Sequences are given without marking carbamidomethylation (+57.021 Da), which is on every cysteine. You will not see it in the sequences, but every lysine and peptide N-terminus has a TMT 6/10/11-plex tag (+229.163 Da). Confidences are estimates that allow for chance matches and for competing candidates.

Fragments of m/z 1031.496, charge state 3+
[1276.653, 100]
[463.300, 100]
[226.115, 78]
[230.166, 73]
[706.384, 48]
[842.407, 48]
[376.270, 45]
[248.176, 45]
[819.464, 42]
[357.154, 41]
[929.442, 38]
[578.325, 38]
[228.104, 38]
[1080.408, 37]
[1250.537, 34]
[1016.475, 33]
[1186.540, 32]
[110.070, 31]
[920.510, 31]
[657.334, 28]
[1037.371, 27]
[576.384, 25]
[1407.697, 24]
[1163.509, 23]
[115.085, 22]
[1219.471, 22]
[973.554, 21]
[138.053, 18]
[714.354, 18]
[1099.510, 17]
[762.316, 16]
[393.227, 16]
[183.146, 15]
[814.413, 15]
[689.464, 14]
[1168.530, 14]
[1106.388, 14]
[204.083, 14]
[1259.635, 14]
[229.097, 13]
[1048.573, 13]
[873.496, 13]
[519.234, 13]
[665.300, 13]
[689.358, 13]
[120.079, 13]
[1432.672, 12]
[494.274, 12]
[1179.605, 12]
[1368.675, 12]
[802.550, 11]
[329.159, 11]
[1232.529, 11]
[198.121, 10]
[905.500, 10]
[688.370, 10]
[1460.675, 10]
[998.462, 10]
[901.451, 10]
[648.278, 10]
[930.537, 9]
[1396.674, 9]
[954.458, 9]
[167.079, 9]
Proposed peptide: YTYGQSSM[Oxidation]SPLPQMPMQTLQDSK (confidence 0.99)
Modifications: oxidation on M8
Elemental formula: C128[13C]8H216N30[15N]2O43S3
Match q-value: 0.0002
Neutral mass: 3091.466 Da
Ion assignments:
[1276.653, 100] y9
[463.300, 100] y2
[226.115, 78] internal PQ
[230.166, 73] intact tag
[706.384, 48] y4
[842.407, 48] b5
[376.270, 45] y1
[248.176, 45] ?
[819.464, 42] y5
[357.154, 41] internal PQM
[929.442, 38] b6
[578.325, 38] y3
[228.104, 38] ?
[1080.408, 37] ?
[1250.537, 34] b9
[1016.475, 33] b7
[1186.540, 32] b9-CH4SO
[110.070, 31] ?
[920.510, 31] y6
[657.334, 28] b3
[1037.371, 27] ?
[576.384, 25] ?
[1407.697, 24] y10
[1163.509, 23] b8
[115.085, 22] ?
[1219.471, 22] ?
[973.554, 21] ?
[138.053, 18] ?
[714.354, 18] b4
[1099.510, 17] b8-CH4SO
[762.316, 16] ?
[393.227, 16] b1
[183.146, 15] ?
[814.413, 15] a5
[689.464, 14] ?
[1168.530, 14] ?
[1106.388, 14] ?
[204.083, 14] ?
[1259.635, 14] y9-NH3
[229.097, 13] internal MP
[1048.573, 13] y7
[873.496, 13] ?
[519.234, 13] ?
[665.300, 13] ?
[689.358, 13] y4-NH3
[120.079, 13] ?
[1432.672, 12] a11
[494.274, 12] b2
[1179.605, 12] y8
[1368.675, 12] ?
[802.550, 11] ?
[329.159, 11] ?
[1232.529, 11] b9-H2O
[198.121, 10] internal PQ-CO
[905.500, 10] ?
[688.370, 10] y4-H2O
[1460.675, 10] b11
[998.462, 10] b7-H2O
[901.451, 10] a6
[648.278, 10] ?
[930.537, 9] ?
[1396.674, 9] b11-CH4SO
[954.458, 9] ?
[167.079, 9] ?

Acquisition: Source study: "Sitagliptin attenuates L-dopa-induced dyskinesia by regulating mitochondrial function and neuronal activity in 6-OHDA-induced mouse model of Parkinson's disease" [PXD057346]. Taxon: Mus musculus. The sample: run type: fraction series; material: striatum; mixed conditions: vehicle + L-dopa and sitagliptin + L-dopa; fraction: fraction 09. Digestion was done with trypsin. Which instrument and fragmentation? Orbitrap Exploris 240 and HCD.